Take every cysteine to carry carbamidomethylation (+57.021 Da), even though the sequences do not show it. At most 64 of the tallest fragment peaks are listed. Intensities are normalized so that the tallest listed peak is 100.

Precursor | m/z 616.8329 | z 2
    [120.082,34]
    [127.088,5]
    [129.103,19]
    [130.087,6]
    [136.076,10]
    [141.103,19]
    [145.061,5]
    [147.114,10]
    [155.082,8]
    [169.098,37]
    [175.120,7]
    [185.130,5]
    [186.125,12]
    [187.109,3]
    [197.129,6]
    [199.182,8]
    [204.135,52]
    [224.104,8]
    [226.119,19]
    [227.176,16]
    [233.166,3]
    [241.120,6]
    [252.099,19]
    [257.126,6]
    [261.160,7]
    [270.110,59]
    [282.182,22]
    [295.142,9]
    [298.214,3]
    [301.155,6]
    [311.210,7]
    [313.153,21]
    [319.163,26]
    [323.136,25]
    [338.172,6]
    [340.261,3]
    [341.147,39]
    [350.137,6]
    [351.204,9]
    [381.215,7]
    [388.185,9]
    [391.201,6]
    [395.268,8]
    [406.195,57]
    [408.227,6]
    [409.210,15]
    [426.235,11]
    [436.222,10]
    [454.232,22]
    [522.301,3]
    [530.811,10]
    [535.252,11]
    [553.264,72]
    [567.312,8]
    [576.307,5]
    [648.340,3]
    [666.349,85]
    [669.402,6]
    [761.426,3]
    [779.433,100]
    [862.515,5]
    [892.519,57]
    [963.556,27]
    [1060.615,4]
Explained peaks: y1 +K (147.114), y2 +G (204.135), y3 +D (319.163), y4 +S (406.195), y5 +F (553.264), y6 +L (666.349), y7 +L (779.433), y8 +L (892.519), y9 +A (963.556), y10 +P (1060.615), y10++ (530.811), b3 +DGP (270.110), b4 +A (341.147), b5 +L (454.232), b6 +L (567.312), y1-H2O (129.103), y1-NH3 (130.087), y2-H2O (186.125), y2-NH3 (187.109), y3-H2O (301.155), y4-H2O (388.185), y5-H2O (535.252), y6-H2O (648.340), y7-H2O (761.426), y7-H2O++ (381.215), b3-H2O (252.099), b4-H2O (323.136), b5-H2O (436.222), a2 (145.061), a4 (313.153), a5 (426.235), int(GP-CO) (127.088), int(PA-CO) (141.103), int(GP) (155.082), int(PA) (169.098), int(AL) (185.130), int(LL-CO) (199.182), int(GPA) (226.119), int(LL) (227.176), int(LF-CO) (233.166), int(LF) (261.160), int(PAL) (282.182), int(ALL) (298.214), int(LLL) (340.261), int(FSD) (350.137), int(PALL) (395.268), imm. F (120.082)
Top candidate: DGPALLLFSDGK
Conf.: 99%
Alternative assignments: nothing close
Formula: C56H89N13O18 | Calculated mass: 1231.6449 Da | Backbone bonds with an ion: 10 of 11 | Observed mass: 1231.651 Da | Termini: one end was not made by the enzyme | Residues whose order the peaks leave open: D1-G2

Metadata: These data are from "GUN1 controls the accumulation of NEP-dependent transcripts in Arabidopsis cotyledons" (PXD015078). Organism: Arabidopsis thaliana. Proteins were digested with trypsin. Spectra were acquired on Q Exactive.